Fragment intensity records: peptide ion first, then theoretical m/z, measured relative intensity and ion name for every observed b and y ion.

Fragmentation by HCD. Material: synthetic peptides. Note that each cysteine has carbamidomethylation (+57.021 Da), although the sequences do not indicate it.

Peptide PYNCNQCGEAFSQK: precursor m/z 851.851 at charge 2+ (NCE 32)
362.203;100 <y3>
926.404;75 <y8>
580.309;65 <y5>
261.123;65 <b2>
766.373;65 <y7>
375.166;53 <b3>
509.272;50 <y4>
1442.579;49 <y12>
1168.505;41 <y10>
1328.536;36 <y11>
147.113;32 <y1>
1054.462;23 <y9>
275.171;22 <y2>
535.197;21 <b4>
649.240;21 <b5>
1123.393;20 <b9>
777.298;17 <b6>
709.352;15 <y6>
1194.430;14 <b10>
1605.642;9 <y13>
664.772;9 <y11^2>
937.329;7 <b7>
721.793;4 <y12^2>
1341.499;3 <b11>

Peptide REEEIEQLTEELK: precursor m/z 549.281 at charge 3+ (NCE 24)
657.320;100 <b5>
544.236;91 <b4>
619.330;91 <y5>
732.414;59 <y6>
786.363;47 <b6>
914.421;43 <b7>
860.472;36 <y7>
393.685;28 <b6^2>
518.282;21 <y4>
260.197;14 <y2>
989.515;13 <y8>
147.113;11 <y1>
457.714;11 <b7^2>
430.740;8 <y7^2>
366.711;8 <y6^2>
389.239;7 <y3>
310.169;6 <y5^2>
329.164;6 <b5^2>
514.256;5 <b8^2>
564.780;5 <b9^2>
415.194;5 <b3>
495.261;4 <y8^2>
1027.505;3 <b8>
272.622;3 <b4^2>
693.823;2 <b11^2>
551.803;1 <y9^2>
286.151;1 <b2>
1386.638;1 <b11>
1128.553;1 <b9>

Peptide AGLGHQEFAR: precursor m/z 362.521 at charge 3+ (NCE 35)
650.326;100 <y5>
394.196;58 <y6^2>
175.119;42 <y1>
522.267;42 <y4>
422.707;38 <y7^2>
844.406;32 <y7>
393.224;23 <y3>
507.759;19 <y9^2>
129.066;14 <b2>
787.385;12 <y6>
246.156;9 <y2>
479.249;9 <y8^2>

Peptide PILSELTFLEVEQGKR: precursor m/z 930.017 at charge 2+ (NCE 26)
1206.648;100 <y10>
824.949;95 <y14^2>
958.532;81 <y8>
1105.600;80 <y9>
845.448;68 <y7>
211.144;62 <b2>
324.228;54 <b3>
653.387;51 <b6>
540.303;51 <b5>
1319.732;44 <y11>
617.337;32 <y5>
716.405;31 <y6>
175.119;31 <y1>
1535.806;29 <y13>
901.503;25 <b8>
754.435;24 <b7>
488.294;22 <y4>
768.407;21 <y13^2>
360.235;20 <y3>
1448.774;18 <y12>
411.260;17 <b4>
1014.587;16 <b9>
1648.891;15 <y14>
881.491;14 <y15^2>
1143.630;12 <b10>
1242.698;6 <b11>

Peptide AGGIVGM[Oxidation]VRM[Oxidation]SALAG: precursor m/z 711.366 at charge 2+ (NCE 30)
299.171;100 <b4>
1024.491;82 <y10>
581.789;54 <b12^2>
1123.560;50 <y11>
1162.571;39 <b12>
398.240;33 <b5>
546.270;28 <b11^2>
186.087;24 <b3>
147.076;22 <y2>
721.366;20 <y7>
638.331;17 <b13^2>
260.160;13 <y3>
820.435;12 <y8>
602.297;8 <b7>
967.470;8 <y9>
701.365;8 <b8>
673.850;8 <b14^2>
1091.534;7 <b11>
857.466;7 <b9>
1275.655;7 <b13>
502.754;6 <b10^2>
455.261;5 <b6>
562.284;4 <y11^2>
129.066;3 <b2>
331.198;2 <y4>

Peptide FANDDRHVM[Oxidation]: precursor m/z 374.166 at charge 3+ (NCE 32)
166.053;100 <y1>
265.122;28 <y2>
451.693;24 <y7^2>
487.211;24 <y8^2>
788.336;22 <y6>
337.158;16 <y5^2>
673.309;14 <y5>
219.113;12 <b2>
558.282;9 <y4>
402.181;8 <y3>
394.671;8 <y6^2>
279.644;5 <y4^2>
719.311;5 <b6>
902.378;4 <y7>
360.159;2 <b6^2>

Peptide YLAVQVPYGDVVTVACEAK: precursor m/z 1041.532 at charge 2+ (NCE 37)
277.155;100 <b2>
348.192;89 <b3>
578.260;35 <y5>
1408.678;31 <y13>
778.376;30 <y7>
507.223;21 <y4>
447.260;19 <b4>
677.329;17 <y6>
877.445;14 <y8>
575.319;10 <b5>
218.150;9 <y2>
1148.562;6 <y11>
147.113;5 <y1>
976.513;5 <y9>
347.193;5 <y3>
1311.625;5 <y12>
1091.540;3 <y10>

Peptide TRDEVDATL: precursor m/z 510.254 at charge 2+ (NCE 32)
716.321;100 <b6>
787.358;68 <b7>
132.102;53 <y1>
233.150;26 <y2>
888.406;25 <b8>
502.226;18 <b4>
601.294;18 <b5>
373.183;12 <b3>
358.664;5 <b6^2>
444.707;4 <b8^2>
394.183;2 <b7^2>
258.156;2 <b2>
301.151;1 <b5^2>
304.187;1 <y3>
251.616;1 <b4^2>

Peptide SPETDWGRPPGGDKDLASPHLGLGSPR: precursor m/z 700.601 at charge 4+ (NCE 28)
829.423;100 <y24^3>
695.371;99 <y21^3>
757.398;92 <y22^3>
795.740;91 <y23^3>
586.331;83 <y6>
185.092;73 <b2>
872.437;70 <y25^3>
314.135;57 <b3>
467.267;47 <y9^2>
699.415;43 <y7>
530.209;37 <b5>
738.691;28 <b21^3>
602.844;27 <y12^2>
415.182;26 <b4>
624.331;22 <y19^3>
416.225;15 <y4>
933.526;15 <y9>
465.209;13 <b8^2>
510.783;13 <y10^2>
655.310;13 <b19^3>
418.741;13 <y8^2>
724.404;12 <y14^2>
716.289;12 <b6>
935.992;12 <y19^2>
798.358;11 <b15^2>
529.309;11 <y5>
676.364;10 <y20^3>
929.411;10 <b8>
836.474;8 <y8>
795.393;6 <b23^3>
904.788;6 <y26^3>
933.935;5 <b18^2>
1020.559;5 <y10>
546.301;5 <y11^2>
890.418;4 <b17^2>
483.272;4 <y14^3>
887.466;4 <y18^2>
359.204;4 <y3>
272.172;4 <y2>
513.736;3 <b9^2>
350.211;3 <y7^2>
622.959;3 <b18^3>

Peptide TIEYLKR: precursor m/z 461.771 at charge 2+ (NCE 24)
708.404;100 <y5>
215.139;68 <b2>
354.706;23 <y5^2>
579.361;23 <y4>
411.248;14 <y6^2>
175.119;14 <y1>
344.182;10 <b3>
416.298;6 <y3>
303.214;4 <y2>